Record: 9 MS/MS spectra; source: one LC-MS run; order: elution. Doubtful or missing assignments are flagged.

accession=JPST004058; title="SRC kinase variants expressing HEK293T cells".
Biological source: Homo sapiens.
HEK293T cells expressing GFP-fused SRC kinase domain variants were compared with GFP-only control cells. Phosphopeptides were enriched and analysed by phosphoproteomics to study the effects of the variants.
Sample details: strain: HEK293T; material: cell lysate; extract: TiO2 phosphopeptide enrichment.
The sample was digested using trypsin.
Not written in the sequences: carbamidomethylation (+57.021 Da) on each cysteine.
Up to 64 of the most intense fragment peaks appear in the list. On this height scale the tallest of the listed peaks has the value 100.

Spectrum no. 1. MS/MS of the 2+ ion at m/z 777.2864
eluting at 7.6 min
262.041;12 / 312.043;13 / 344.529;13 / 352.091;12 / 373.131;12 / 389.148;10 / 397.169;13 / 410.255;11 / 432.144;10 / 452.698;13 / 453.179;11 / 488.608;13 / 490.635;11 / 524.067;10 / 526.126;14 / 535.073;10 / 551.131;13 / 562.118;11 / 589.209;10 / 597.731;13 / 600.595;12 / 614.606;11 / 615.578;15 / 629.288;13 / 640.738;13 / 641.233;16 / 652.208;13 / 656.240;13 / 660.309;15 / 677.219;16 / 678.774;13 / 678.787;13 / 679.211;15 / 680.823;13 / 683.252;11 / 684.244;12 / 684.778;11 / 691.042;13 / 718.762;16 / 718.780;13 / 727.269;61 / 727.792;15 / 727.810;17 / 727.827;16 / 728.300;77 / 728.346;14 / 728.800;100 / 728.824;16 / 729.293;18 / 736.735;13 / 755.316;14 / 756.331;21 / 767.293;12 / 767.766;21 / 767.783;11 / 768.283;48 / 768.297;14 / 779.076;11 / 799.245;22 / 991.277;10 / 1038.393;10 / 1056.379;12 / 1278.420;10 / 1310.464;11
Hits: {"GSEKS(ph)DDNSYDEK": "85%"}
Explained intensity: 26% | Precursor neutral mass: 1552.558 Da
Marked peaks:
262.041;12 <?> / 312.043;13 <?> / 344.529;13 <?> / 352.091;12 <?> / 373.131;12 <?> / 389.148;10 <?> / 397.169;13 <?> / 410.255;11 <?> / 432.144;10 <?> / 452.698;13 <?> / 453.179;11 <?> / 488.608;13 <?> / 490.635;11 <?> / 524.067;10 <?> / 526.126;14 <?> / 535.073;10 <?> / 551.131;13 <?> / 562.118;11 <?> / 589.209;10 <?> / 597.731;13 <?> / 600.595;12 <?> / 614.606;11 <?> / 615.578;15 <?> / 629.288;13 <?> / 640.738;13 <y10(2+)> / 641.233;16 <?> / 652.208;13 <?> / 656.240;13 <?> / 660.309;15 <?> / 677.219;16 <?> / 678.774;13 <?> / 678.787;13 <?> / 679.211;15 <?> / 680.823;13 <?> / 683.252;11 <?> / 684.244;12 <?> / 684.778;11 <?> / 691.042;13 <?> / 718.762;16 <?> / 718.780;13 <?> / 727.269;61 <?> / 727.792;15 <?> / 727.810;17 <?> / 727.827;16 <?> / 728.300;77 <precursor-98(2+)> / 728.346;14 <?> / 728.800;100 <precursor-98(2+)+i> / 728.824;16 <?> / 729.293;18 <?> / 736.735;13 <?> / 755.316;14 <y6> / 756.331;21 <?> / 767.293;12 <?> / 767.766;21 <?> / 767.783;11 <?> / 768.283;48 <precursor-18(2+)> / 768.297;14 <?> / 779.076;11 <?> / 799.245;22 <b7> / 991.277;10 <?> / 1038.393;10 <?> / 1056.379;12 <?> / 1278.420;10 <b11> / 1310.464;11 <?>

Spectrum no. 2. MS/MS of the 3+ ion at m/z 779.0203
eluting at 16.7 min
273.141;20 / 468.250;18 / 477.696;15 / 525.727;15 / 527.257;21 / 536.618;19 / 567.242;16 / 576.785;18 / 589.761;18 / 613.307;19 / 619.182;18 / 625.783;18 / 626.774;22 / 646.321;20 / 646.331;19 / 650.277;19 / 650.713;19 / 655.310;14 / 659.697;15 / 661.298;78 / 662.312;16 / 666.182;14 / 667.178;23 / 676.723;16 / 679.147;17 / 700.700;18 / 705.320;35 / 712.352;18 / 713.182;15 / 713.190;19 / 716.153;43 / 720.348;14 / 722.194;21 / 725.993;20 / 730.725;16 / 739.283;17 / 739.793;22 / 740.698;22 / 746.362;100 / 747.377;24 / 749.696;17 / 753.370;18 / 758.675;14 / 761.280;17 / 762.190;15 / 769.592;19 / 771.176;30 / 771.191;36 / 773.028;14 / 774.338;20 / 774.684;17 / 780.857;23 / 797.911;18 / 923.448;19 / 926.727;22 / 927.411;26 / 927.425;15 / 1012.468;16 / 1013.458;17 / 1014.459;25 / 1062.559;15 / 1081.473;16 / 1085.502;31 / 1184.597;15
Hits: {"RNS(ph)RTEEPTVASESVENGHR": "45%", "RNSRTEEPT(ph)VASESVENGHR": "25%", "RNSRT(ph)EEPTVASESVENGHR": "20%"}
Precursor neutral mass: 2334.039 Da
Marked peaks, taking the likeliest candidate:
273.141;20 <?> / 468.250;18 <?> / 477.696;15 <?> / 525.727;15 <b8(2+)> / 527.257;21 <b9-98(2+)> / 536.618;19 <?> / 567.242;16 <b9-18(2+)> / 576.785;18 <b10-98(2+)> / 589.761;18 <?> / 613.307;19 <?> / 619.182;18 <?> / 625.783;18 <b10(2+)> / 626.774;22 <?> / 646.321;20 <?> / 646.331;19 <?> / 650.277;19 <?> / 650.713;19 <?> / 655.310;14 <?> / 659.697;15 <?> / 661.298;78 <b11(2+)> / 662.312;16 <?> / 666.182;14 <?> / 667.178;23 <?> / 676.723;16 <?> / 679.147;17 <?> / 700.700;18 <?> / 705.320;35 <?> / 712.352;18 <?> / 713.182;15 <?> / 713.190;19 <?> / 716.153;43 <?> / 720.348;14 <b13-98(2+)> / 722.194;21 <?> / 725.993;20 <?> / 730.725;16 <?> / 739.283;17 <?> / 739.793;22 <?> / 740.698;22 <?> / 746.362;100 <precursor-98(3+)> / 747.377;24 <?> / 749.696;17 <?> / 753.370;18 <?> / 758.675;14 <?> / 761.280;17 <?> / 762.190;15 <?> / 769.592;19 <?> / 771.176;30 <?> / 771.191;36 <?> / 773.028;14 <precursor-18(3+)> / 774.338;20 <?> / 774.684;17 <?> / 780.857;23 <?> / 797.911;18 <?> / 923.448;19 <?> / 926.727;22 <?> / 927.411;26 <?> / 927.425;15 <y8> / 1012.468;16 <?> / 1013.458;17 <?> / 1014.459;25 <y9> / 1062.559;15 <?> / 1081.473;16 <y19-17(2+)> / 1085.502;31 <y10> / 1184.597;15 <?>

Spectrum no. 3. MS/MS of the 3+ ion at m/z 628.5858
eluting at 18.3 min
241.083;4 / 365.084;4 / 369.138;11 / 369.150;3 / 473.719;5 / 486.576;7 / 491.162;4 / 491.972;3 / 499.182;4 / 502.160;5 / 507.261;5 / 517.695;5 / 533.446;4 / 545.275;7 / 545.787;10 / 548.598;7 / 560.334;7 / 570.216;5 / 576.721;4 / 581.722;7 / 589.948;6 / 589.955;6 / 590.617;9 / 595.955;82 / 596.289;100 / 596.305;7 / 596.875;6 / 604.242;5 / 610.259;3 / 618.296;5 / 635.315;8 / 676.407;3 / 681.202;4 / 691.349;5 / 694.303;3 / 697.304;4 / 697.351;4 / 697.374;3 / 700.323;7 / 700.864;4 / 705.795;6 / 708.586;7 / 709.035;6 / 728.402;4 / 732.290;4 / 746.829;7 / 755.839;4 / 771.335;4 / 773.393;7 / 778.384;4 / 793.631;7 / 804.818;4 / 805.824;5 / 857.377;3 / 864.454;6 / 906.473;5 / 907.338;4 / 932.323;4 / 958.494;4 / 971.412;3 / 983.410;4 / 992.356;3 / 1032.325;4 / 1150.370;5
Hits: {"EEQSGHS(ph)GEEVQLCSK": "75%", "EEQS(ph)GHSGEEVQLCSK": "15%"}
Precursor neutral mass: 1882.736 Da
Marked peaks, taking the likeliest candidate:
241.083;4 <b2-18> / 365.084;4 <?> / 369.138;11 <b3-18> / 369.150;3 <b7-98(2+)> / 473.719;5 <?> / 486.576;7 <?> / 491.162;4 <?> / 491.972;3 <?> / 499.182;4 <?> / 502.160;5 <b9-18(2+)> / 507.261;5 <y4> / 517.695;5 <?> / 533.446;4 <?> / 545.275;7 <?> / 545.787;10 <?> / 548.598;7 <?> / 560.334;7 <?> / 570.216;5 <?> / 576.721;4 <?> / 581.722;7 <?> / 589.948;6 <?> / 589.955;6 <?> / 590.617;9 <?> / 595.955;82 <?> / 596.289;100 <?> / 596.305;7 <?> / 596.875;6 <?> / 604.242;5 <?> / 610.259;3 <?> / 618.296;5 <y5-17> / 635.315;8 <y5> / 676.407;3 <?> / 681.202;4 <?> / 691.349;5 <?> / 694.303;3 <?> / 697.304;4 <?> / 697.351;4 <?> / 697.374;3 <?> / 700.323;7 <y13-98(2+)> / 700.864;4 <?> / 705.795;6 <y12(2+)> / 708.586;7 <?> / 709.035;6 <?> / 728.402;4 <?> / 732.290;4 <?> / 746.829;7 <?> / 755.839;4 <?> / 771.335;4 <?> / 773.393;7 <?> / 778.384;4 <?> / 793.631;7 <?> / 804.818;4 <y14-17(2+)> / 805.824;5 <?> / 857.377;3 <?> / 864.454;6 <?> / 906.473;5 <?> / 907.338;4 <?> / 932.323;4 <?> / 958.494;4 <?> / 971.412;3 <?> / 983.410;4 <?> / 992.356;3 <?> / 1032.325;4 <?> / 1150.370;5 <b10>

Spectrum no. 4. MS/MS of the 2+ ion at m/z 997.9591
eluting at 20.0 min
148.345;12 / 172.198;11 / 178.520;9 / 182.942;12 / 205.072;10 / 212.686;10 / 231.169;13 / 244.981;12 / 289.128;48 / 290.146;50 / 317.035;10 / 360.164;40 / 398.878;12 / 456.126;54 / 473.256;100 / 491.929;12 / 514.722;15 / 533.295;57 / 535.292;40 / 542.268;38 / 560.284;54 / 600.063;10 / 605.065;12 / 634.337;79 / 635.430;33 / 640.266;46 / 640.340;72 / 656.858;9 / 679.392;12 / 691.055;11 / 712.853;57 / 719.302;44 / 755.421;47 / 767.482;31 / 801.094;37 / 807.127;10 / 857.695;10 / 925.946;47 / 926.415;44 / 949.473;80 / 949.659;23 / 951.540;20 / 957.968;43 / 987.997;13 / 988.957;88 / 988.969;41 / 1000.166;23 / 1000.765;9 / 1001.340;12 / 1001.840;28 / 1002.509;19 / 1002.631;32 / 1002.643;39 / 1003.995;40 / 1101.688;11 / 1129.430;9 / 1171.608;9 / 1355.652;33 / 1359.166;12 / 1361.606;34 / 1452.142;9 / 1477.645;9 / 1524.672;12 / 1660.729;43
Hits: {"IACKS(ph)PPPESVDTPTSTK": "85%", "IACKSPPPES(ph)VDTPTSTK": "5%"}
Explained intensity: 30% | Precursor neutral mass: 1993.904 Da
Marked peaks, taking the likeliest candidate:
148.345;12 <?> / 172.198;11 <?> / 178.520;9 <?> / 182.942;12 <?> / 205.072;10 <?> / 212.686;10 <?> / 231.169;13 <?> / 244.981;12 <?> / 289.128;48 <?> / 290.146;50 <?> / 317.035;10 <?> / 360.164;40 <?> / 398.878;12 <?> / 456.126;54 <?> / 473.256;100 <b4> / 491.929;12 <?> / 514.722;15 <?> / 533.295;57 <y5> / 535.292;40 <?> / 542.268;38 <b5-98> / 560.284;54 <?> / 600.063;10 <?> / 605.065;12 <?> / 634.337;79 <y6> / 635.430;33 <?> / 640.266;46 <?> / 640.340;72 <?> / 656.858;9 <?> / 679.392;12 <?> / 691.055;11 <?> / 712.853;57 <y14-98(2+)> / 719.302;44 <b6-18> / 755.421;47 <?> / 767.482;31 <?> / 801.094;37 <?> / 807.127;10 <?> / 857.695;10 <?> / 925.946;47 <?> / 926.415;44 <?> / 949.473;80 <?> / 949.659;23 <?> / 951.540;20 <?> / 957.968;43 <?> / 987.997;13 <?> / 988.957;88 <precursor-18(2+)> / 988.969;41 <?> / 1000.166;23 <?> / 1000.765;9 <?> / 1001.340;12 <?> / 1001.840;28 <?> / 1002.509;19 <?> / 1002.631;32 <?> / 1002.643;39 <?> / 1003.995;40 <?> / 1101.688;11 <?> / 1129.430;9 <?> / 1171.608;9 <?> / 1355.652;33 <y13> / 1359.166;12 <?> / 1361.606;34 <b12> / 1452.142;9 <?> / 1477.645;9 <?> / 1524.672;12 <?> / 1660.729;43 <b15>

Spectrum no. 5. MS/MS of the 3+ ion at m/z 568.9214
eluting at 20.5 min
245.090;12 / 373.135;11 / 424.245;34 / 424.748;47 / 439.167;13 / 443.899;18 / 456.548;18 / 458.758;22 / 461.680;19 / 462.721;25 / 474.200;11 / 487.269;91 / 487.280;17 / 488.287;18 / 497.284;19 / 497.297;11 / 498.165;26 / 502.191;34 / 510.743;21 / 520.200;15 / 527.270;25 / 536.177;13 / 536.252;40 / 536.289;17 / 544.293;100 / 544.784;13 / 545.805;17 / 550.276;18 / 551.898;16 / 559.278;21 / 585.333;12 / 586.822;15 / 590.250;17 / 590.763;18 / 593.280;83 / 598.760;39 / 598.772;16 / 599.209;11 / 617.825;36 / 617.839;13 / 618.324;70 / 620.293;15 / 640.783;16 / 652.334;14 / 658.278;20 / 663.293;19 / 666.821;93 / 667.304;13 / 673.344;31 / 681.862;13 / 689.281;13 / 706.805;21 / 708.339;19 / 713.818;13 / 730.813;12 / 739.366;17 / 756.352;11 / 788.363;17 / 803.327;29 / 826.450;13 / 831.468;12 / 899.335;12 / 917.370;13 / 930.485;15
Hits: {"EDQFNGS(ph)PPRPQPR": "99%"}
Explained intensity: 41% | Precursor neutral mass: 1703.742 Da
Marked peaks:
245.090;12 <?> / 373.135;11 <b3> / 424.245;34 <y7(2+)> / 424.748;47 <?> / 439.167;13 <?> / 443.899;18 <?> / 456.548;18 <?> / 458.758;22 <y8-98(2+)> / 461.680;19 <?> / 462.721;25 <?> / 474.200;11 <?> / 487.269;91 <y9-98(2+)> / 487.280;17 <?> / 488.287;18 <?> / 497.284;19 <y4> / 497.297;11 <?> / 498.165;26 <?> / 502.191;34 <b4-18> / 510.743;21 <?> / 520.200;15 <b4> / 527.270;25 <?> / 536.177;13 <?> / 536.252;40 <y9(2+)> / 536.289;17 <?> / 544.293;100 <y10-98(2+)> / 544.784;13 <?> / 545.805;17 <?> / 550.276;18 <?> / 551.898;16 <?> / 559.278;21 <?> / 585.333;12 <?> / 586.822;15 <?> / 590.250;17 <?> / 590.763;18 <?> / 593.280;83 <y10(2+)> / 598.760;39 <?> / 598.772;16 <?> / 599.209;11 <?> / 617.825;36 <y11-98(2+)> / 617.839;13 <?> / 618.324;70 <?> / 620.293;15 <?> / 640.783;16 <?> / 652.334;14 <?> / 658.278;20 <?> / 663.293;19 <?> / 666.821;93 <y11(2+)> / 667.304;13 <?> / 673.344;31 <?> / 681.862;13 <y12-98(2+)> / 689.281;13 <?> / 706.805;21 <?> / 708.339;19 <?> / 713.818;13 <?> / 730.813;12 <?> / 739.366;17 <y13-98(2+)> / 756.352;11 <?> / 788.363;17 <y13(2+)> / 803.327;29 <?> / 826.450;13 <?> / 831.468;12 <?> / 899.335;12 <?> / 917.370;13 <?> / 930.485;15 <?>

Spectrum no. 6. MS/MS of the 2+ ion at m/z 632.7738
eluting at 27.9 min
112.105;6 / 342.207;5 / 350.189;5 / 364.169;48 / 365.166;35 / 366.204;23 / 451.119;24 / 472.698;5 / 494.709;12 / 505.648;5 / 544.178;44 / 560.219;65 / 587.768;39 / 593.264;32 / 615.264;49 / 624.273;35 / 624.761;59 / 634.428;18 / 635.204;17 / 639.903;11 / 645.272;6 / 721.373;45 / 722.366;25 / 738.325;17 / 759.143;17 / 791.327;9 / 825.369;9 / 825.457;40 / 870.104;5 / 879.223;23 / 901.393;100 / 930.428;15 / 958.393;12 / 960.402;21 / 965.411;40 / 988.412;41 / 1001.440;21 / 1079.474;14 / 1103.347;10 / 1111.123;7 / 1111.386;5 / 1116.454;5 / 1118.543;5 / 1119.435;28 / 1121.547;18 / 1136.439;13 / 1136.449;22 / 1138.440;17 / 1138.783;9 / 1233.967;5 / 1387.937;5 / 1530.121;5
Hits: {"KGDY(ph)PLFGCK": "90%"}
Explained intensity: 34% | Precursor neutral mass: 1263.533 Da
Marked peaks:
112.105;6 <?> / 342.207;5 <?> / 350.189;5 <?> / 364.169;48 <y3> / 365.166;35 <?> / 366.204;23 <?> / 451.119;24 <?> / 472.698;5 <?> / 494.709;12 <?> / 505.648;5 <?> / 544.178;44 <b4> / 560.219;65 <y9-17(2+)> / 587.768;39 <?> / 593.264;32 <?> / 615.264;49 <?> / 624.273;35 <precursor-17(2+)> / 624.761;59 <?> / 634.428;18 <?> / 635.204;17 <?> / 639.903;11 <?> / 645.272;6 <?> / 721.373;45 <y6> / 722.366;25 <?> / 738.325;17 <?> / 759.143;17 <?> / 791.327;9 <?> / 825.369;9 <?> / 825.457;40 <?> / 870.104;5 <?> / 879.223;23 <?> / 901.393;100 <b7> / 930.428;15 <?> / 958.393;12 <b8> / 960.402;21 <?> / 965.411;40 <?> / 988.412;41 <?> / 1001.440;21 <?> / 1079.474;14 <?> / 1103.347;10 <?> / 1111.123;7 <?> / 1111.386;5 <?> / 1116.454;5 <?> / 1118.543;5 <?> / 1119.435;28 <y9-17> / 1121.547;18 <?> / 1136.439;13 <?> / 1136.449;22 <y9> / 1138.440;17 <?> / 1138.783;9 <?> / 1233.967;5 <?> / 1387.937;5 <?> / 1530.121;5 <?>

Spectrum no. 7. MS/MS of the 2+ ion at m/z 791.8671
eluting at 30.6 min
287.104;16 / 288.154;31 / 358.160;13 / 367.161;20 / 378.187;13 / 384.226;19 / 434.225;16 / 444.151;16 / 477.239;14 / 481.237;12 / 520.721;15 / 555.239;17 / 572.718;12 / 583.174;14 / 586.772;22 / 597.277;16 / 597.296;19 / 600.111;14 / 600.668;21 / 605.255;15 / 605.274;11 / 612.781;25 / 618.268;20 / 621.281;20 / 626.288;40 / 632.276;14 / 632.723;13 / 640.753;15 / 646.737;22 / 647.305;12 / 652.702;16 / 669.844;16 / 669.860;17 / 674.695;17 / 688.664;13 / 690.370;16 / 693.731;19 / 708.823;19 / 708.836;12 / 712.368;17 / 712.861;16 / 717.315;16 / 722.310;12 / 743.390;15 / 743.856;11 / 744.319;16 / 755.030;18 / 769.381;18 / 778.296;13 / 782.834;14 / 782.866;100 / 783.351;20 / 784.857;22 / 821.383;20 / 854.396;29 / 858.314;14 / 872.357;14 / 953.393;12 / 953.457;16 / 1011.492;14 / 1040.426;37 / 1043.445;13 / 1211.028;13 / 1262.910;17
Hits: {"EDISQGVHISVY(ph)R": "60%", "EDISQGVHIS(ph)VYR": "30%"}
Precursor neutral mass: 1581.720 Da
Marked peaks, taking the likeliest candidate:
287.104;16 <?> / 288.154;31 <?> / 358.160;13 <b3> / 367.161;20 <?> / 378.187;13 <?> / 384.226;19 <?> / 434.225;16 <?> / 444.151;16 <?> / 477.239;14 <y7(2+)> / 481.237;12 <b9-18(2+)> / 520.721;15 <?> / 555.239;17 <b5-18> / 572.718;12 <?> / 583.174;14 <?> / 586.772;22 <?> / 597.277;16 <?> / 597.296;19 <?> / 600.111;14 <?> / 600.668;21 <?> / 605.255;15 <?> / 605.274;11 <?> / 612.781;25 <?> / 618.268;20 <?> / 621.281;20 <?> / 626.288;40 <?> / 632.276;14 <?> / 632.723;13 <?> / 640.753;15 <?> / 646.737;22 <?> / 647.305;12 <?> / 652.702;16 <?> / 669.844;16 <y11(2+)> / 669.860;17 <?> / 674.695;17 <?> / 688.664;13 <?> / 690.370;16 <?> / 693.731;19 <?> / 708.823;19 <?> / 708.836;12 <?> / 712.368;17 <?> / 712.861;16 <?> / 717.315;16 <?> / 722.310;12 <?> / 743.390;15 <?> / 743.856;11 <?> / 744.319;16 <?> / 755.030;18 <?> / 769.381;18 <?> / 778.296;13 <?> / 782.834;14 <?> / 782.866;100 <precursor-18(2+)> / 783.351;20 <precursor-17(2+)> / 784.857;22 <?> / 821.383;20 <?> / 854.396;29 <y6> / 858.314;14 <?> / 872.357;14 <?> / 953.393;12 <?> / 953.457;16 <y7> / 1011.492;14 <?> / 1040.426;37 <?> / 1043.445;13 <?> / 1211.028;13 <?> / 1262.910;17 <?>

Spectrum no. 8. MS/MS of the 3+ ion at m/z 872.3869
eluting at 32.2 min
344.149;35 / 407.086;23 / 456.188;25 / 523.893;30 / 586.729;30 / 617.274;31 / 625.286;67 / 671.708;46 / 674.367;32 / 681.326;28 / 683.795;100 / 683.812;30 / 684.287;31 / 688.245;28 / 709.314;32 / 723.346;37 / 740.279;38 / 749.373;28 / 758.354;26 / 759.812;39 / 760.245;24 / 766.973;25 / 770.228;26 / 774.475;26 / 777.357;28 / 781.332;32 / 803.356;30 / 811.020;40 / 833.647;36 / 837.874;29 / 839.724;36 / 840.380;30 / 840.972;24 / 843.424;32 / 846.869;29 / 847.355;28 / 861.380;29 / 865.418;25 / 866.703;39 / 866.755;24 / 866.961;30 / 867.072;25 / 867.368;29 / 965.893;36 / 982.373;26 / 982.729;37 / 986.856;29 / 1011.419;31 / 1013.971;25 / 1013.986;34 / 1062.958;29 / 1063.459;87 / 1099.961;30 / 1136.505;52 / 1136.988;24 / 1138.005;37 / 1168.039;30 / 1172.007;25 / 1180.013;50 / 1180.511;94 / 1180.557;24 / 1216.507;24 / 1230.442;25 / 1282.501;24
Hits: {"NAASFPLRS(ph)PQPVCS(ph)PAGSEGTPK": "85%"}
Explained intensity: 30% | Precursor neutral mass: 2614.139 Da
Marked peaks:
344.149;35 <?> / 407.086;23 <?> / 456.188;25 <?> / 523.893;30 <?> / 586.729;30 <?> / 617.274;31 <?> / 625.286;67 <b11(2+)> / 671.708;46 <?> / 674.367;32 <b13-98(2+)> / 681.326;28 <?> / 683.795;100 <y13(2+)> / 683.812;30 <?> / 684.287;31 <?> / 688.245;28 <?> / 709.314;32 <?> / 723.346;37 <b13(2+)> / 740.279;38 <?> / 749.373;28 <?> / 758.354;26 <?> / 759.812;39 <?> / 760.245;24 <?> / 766.973;25 <?> / 770.228;26 <?> / 774.475;26 <?> / 777.357;28 <?> / 781.332;32 <?> / 803.356;30 <b14(2+)> / 811.020;40 <?> / 833.647;36 <?> / 837.874;29 <b15-98(2+)> / 839.724;36 <precursor-98(3+)> / 840.380;30 <?> / 840.972;24 <?> / 843.424;32 <y9> / 846.869;29 <?> / 847.355;28 <?> / 861.380;29 <?> / 865.418;25 <?> / 866.703;39 <precursor-17(3+)> / 866.755;24 <?> / 866.961;30 <?> / 867.072;25 <?> / 867.368;29 <?> / 965.893;36 <?> / 982.373;26 <?> / 982.729;37 <?> / 986.856;29 <?> / 1011.419;31 <?> / 1013.971;25 <y19-98(2+)> / 1013.986;34 <?> / 1062.958;29 <y19(2+)> / 1063.459;87 <?> / 1099.961;30 <?> / 1136.505;52 <y20(2+)> / 1136.988;24 <?> / 1138.005;37 <?> / 1168.039;30 <?> / 1172.007;25 <?> / 1180.013;50 <y21(2+)> / 1180.511;94 <y21(2+)+i> / 1180.557;24 <?> / 1216.507;24 <?> / 1230.442;25 <?> / 1282.501;24 <?>

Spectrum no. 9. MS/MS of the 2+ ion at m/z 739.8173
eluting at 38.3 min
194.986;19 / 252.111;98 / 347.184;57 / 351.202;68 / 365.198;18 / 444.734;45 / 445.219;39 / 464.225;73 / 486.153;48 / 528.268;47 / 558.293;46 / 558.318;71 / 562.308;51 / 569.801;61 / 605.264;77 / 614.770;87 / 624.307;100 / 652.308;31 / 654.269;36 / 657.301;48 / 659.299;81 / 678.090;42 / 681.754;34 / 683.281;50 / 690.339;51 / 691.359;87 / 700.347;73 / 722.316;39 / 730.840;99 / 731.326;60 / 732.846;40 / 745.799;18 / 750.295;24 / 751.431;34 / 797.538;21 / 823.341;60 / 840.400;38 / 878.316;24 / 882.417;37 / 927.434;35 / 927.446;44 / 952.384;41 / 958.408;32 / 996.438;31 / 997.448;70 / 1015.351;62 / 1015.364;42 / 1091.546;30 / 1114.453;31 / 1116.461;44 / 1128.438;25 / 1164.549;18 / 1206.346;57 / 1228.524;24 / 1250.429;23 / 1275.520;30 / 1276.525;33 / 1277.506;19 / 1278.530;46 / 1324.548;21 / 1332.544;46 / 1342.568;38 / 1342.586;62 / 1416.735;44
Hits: {"HNLYEY(ph)DLFGK": "85%"}
Explained intensity: 21% | Precursor neutral mass: 1477.620 Da
Marked peaks:
194.986;19 <?> / 252.111;98 <b2> / 347.184;57 <b3-18> / 351.202;68 <y3> / 365.198;18 <b3> / 444.734;45 <?> / 445.219;39 <?> / 464.225;73 <?> / 486.153;48 <?> / 528.268;47 <?> / 558.293;46 <?> / 558.318;71 <?> / 562.308;51 <?> / 569.801;61 <?> / 605.264;77 <y9-18(2+)> / 614.770;87 <?> / 624.307;100 <?> / 652.308;31 <?> / 654.269;36 <?> / 657.301;48 <b5> / 659.299;81 <?> / 678.090;42 <?> / 681.754;34 <?> / 683.281;50 <?> / 690.339;51 <?> / 691.359;87 <?> / 700.347;73 <?> / 722.316;39 <?> / 730.840;99 <?> / 731.326;60 <?> / 732.846;40 <?> / 745.799;18 <?> / 750.295;24 <?> / 751.431;34 <?> / 797.538;21 <?> / 823.341;60 <?> / 840.400;38 <?> / 878.316;24 <?> / 882.417;37 <?> / 927.434;35 <?> / 927.446;44 <?> / 952.384;41 <?> / 958.408;32 <?> / 996.438;31 <?> / 997.448;70 <?> / 1015.351;62 <b7> / 1015.364;42 <?> / 1091.546;30 <?> / 1114.453;31 <y8> / 1116.461;44 <?> / 1128.438;25 <b8> / 1164.549;18 <?> / 1206.346;57 <?> / 1228.524;24 <?> / 1250.429;23 <?> / 1275.520;30 <b9> / 1276.525;33 <b9+i> / 1277.506;19 <?> / 1278.530;46 <?> / 1324.548;21 <y10-17> / 1332.544;46 <b10> / 1342.568;38 <?> / 1342.586;62 <?> / 1416.735;44 <?>